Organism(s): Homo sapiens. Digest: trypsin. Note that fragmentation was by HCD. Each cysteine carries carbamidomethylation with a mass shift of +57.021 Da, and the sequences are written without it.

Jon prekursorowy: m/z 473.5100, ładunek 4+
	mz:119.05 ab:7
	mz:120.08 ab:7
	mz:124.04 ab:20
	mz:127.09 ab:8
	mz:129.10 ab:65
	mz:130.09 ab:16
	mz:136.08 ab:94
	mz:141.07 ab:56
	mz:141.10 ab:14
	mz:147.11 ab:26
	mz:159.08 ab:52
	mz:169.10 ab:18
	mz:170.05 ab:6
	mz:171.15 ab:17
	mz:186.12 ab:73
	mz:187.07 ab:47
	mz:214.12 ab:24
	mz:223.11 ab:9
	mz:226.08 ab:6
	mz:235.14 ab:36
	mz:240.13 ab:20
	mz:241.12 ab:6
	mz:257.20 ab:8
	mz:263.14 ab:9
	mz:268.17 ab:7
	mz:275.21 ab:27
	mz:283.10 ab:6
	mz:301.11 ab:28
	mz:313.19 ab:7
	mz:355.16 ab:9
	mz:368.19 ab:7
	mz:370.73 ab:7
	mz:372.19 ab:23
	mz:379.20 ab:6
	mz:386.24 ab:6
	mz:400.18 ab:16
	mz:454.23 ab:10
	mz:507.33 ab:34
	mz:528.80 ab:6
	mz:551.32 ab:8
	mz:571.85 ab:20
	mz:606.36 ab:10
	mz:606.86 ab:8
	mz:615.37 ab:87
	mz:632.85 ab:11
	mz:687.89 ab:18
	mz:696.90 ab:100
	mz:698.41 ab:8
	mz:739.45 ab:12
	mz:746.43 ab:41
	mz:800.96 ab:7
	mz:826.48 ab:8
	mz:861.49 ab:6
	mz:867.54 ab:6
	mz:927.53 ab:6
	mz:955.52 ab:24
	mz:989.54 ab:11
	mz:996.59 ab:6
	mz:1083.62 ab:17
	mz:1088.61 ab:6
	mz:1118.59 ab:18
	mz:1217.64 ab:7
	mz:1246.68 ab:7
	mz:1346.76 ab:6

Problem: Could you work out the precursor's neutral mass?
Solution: Evaluating 4 × (m/z − 1.00728) gives 1890.011 Da.

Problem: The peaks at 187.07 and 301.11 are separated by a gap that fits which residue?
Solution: Delta = 114.04; match: asparagine (N) (residue mass 114.04).

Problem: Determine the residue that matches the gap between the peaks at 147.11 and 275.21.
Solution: That is a gap of 128.10, so it matches lysine (K) (residue mass 128.09).

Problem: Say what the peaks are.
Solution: 129.10 [y1-H2O], 130.09 [y1-NH3], 136.08 [immonium Y], 147.11 [y1], 159.08 [a2], 186.12 [NV-CO internal], 187.07 [b2], 214.12 [NV internal], 235.14 [VY-CO internal], 257.20 [y2-H2O], 263.14 [VY internal], 275.21 [y2], 283.10 [b3-H2O], 301.11 [b3], 313.19 [NVV internal], 372.19 [a4], 386.24 [y3-H2O], 400.18 [b4], 507.33 [y8(2+)], 571.85 [y9(2+)], 606.36 [y10-H2O(2+)], 606.86 [y10-NH3(2+)], 615.37 [y10(2+)], 687.89 [y11-H2O(2+)], 696.90 [y11(2+)], 746.43 [y12(2+)]

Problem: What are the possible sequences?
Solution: GENVVYSEVRIIQEKK
Certainty: strong

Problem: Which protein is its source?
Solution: Fc receptor-like protein 5 (FCRL5, Q96RD9), residues 919 to 934.

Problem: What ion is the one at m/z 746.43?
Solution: m/z 746.43 is assigned as y12(2+), that is, the last 12 residues (VYSEVRIIQEKK), charge 2+.

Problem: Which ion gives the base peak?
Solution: It is y11(2+) at m/z 696.90: the last 11 residues (YSEVRIIQEKK), charge 2+.

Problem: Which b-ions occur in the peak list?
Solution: b2, b3 and b4.